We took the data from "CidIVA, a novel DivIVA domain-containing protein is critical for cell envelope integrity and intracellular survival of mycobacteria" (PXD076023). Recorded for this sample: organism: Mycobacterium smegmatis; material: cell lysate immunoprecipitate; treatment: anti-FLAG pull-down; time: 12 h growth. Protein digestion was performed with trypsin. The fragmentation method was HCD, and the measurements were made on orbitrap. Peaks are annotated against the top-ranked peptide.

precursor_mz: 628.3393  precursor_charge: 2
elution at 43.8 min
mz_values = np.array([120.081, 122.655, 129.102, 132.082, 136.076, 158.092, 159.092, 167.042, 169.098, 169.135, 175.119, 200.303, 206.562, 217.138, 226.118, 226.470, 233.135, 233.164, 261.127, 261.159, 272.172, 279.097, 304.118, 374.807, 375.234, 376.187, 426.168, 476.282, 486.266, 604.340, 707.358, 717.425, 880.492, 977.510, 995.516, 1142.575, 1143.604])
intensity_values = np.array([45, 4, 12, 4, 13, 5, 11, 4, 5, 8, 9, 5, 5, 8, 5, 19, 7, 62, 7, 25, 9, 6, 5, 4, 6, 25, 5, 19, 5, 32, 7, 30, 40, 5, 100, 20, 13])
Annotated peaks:
m/z 175.119: y1
m/z 375.234: y3
m/z 476.282: y4
m/z 604.340: y5
m/z 717.425: y6
m/z 880.492: y7
m/z 995.516: y8
m/z 1142.575: y9
m/z 261.159: b2
m/z 376.187: b3
m/z 158.092: y1-NH3
m/z 977.510: y8-H2O
m/z 233.164: a2
m/z 279.097: internal-DY
m/z 426.168: internal-FDY
m/z 120.081: imm. F
m/z 136.076: imm. Y
Top candidate: LFDYLQTSLR, 0.99
Precursor error: +2.6 ppm | Intensity explained: 75% | Cleavages seen: 8 of 9 | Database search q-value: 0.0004 | Observed mass: 1254.664 Da | Residues whose order the peaks leave open: S8-L9